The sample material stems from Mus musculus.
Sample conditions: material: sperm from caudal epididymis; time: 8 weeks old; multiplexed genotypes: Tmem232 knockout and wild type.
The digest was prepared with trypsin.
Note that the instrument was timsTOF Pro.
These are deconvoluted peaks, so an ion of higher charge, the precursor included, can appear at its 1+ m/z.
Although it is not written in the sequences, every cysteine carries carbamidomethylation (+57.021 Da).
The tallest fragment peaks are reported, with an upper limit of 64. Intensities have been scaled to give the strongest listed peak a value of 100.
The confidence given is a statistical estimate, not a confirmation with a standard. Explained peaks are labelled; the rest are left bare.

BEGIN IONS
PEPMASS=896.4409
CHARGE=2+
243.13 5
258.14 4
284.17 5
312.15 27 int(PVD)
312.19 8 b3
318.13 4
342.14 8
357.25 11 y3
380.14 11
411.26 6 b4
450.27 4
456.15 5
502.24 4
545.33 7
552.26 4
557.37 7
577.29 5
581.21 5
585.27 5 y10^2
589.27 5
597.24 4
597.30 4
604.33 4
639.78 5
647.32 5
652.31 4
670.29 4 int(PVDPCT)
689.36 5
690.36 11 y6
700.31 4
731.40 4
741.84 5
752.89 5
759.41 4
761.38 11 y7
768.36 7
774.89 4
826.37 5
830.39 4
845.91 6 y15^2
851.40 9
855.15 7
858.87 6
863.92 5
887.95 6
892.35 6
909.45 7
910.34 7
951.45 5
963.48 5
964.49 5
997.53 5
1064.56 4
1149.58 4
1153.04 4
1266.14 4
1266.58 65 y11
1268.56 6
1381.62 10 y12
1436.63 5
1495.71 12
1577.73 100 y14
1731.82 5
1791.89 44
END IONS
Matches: {"TLPVDPCTFASDMPIK": 0.99}
Error: +5.0 ppm
Matched intensity: 45%
Bonds covered: 9 of 15
Protein: Fibrous sheath-interacting protein 2 (Fsip2, A2ARZ3)
Position in protein: 573-588
Protein's organism: Mus musculus
Order not shown by the fragments: C7-F9, S11-M13, P14-K16